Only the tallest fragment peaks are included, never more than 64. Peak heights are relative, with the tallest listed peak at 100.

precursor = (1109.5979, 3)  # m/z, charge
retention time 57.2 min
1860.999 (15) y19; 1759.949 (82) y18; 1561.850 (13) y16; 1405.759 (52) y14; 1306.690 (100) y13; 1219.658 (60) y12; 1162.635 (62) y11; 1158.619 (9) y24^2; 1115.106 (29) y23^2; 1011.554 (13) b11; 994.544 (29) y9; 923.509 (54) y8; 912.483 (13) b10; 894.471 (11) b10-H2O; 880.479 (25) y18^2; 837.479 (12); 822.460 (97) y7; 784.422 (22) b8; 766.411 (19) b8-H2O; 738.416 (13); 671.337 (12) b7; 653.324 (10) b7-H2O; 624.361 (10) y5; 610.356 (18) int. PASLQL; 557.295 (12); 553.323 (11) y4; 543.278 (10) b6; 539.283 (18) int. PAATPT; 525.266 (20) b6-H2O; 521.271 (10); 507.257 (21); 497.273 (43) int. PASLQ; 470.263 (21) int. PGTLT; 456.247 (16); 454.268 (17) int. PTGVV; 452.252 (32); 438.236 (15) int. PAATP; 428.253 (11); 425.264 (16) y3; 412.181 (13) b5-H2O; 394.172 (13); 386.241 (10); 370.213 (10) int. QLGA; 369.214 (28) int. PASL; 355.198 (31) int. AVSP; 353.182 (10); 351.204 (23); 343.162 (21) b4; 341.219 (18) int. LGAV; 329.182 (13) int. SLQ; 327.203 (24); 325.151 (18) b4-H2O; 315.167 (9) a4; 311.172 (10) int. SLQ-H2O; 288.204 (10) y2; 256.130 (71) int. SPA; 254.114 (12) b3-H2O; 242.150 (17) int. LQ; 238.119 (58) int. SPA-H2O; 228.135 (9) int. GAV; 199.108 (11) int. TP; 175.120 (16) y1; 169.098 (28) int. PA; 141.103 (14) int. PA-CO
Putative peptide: SSPASLQLGAVSPGTLTPTGVVSGPAATPTAQHLR, 98%
PTMs: none | Calculated mass: 3325.7630 Da | Mass error: +2.7 ppm | Matched intensity: 87% | Backbone bonds with an ion: 22 of 34 | Species: Homo sapiens | Observed mass: 3325.772 Da | Order not shown by the fragments: S1-A4, S5-L6, G9-A10, P13-L16, P18-T19, G20-V21, P25-A26, P29-T30

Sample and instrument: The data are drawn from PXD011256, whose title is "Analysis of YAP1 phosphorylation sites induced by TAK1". Organism: Homo sapiens. Recorded for this sample: strain: HEK293T; material: cells; genotype: Flag-YAP with HA-TAK1 overexpression; extract: anti-Flag immunoprecipitate (YAP). Protease for the digest: trypsin. Run on LTQ Orbitrap Elite, fragmented with HCD.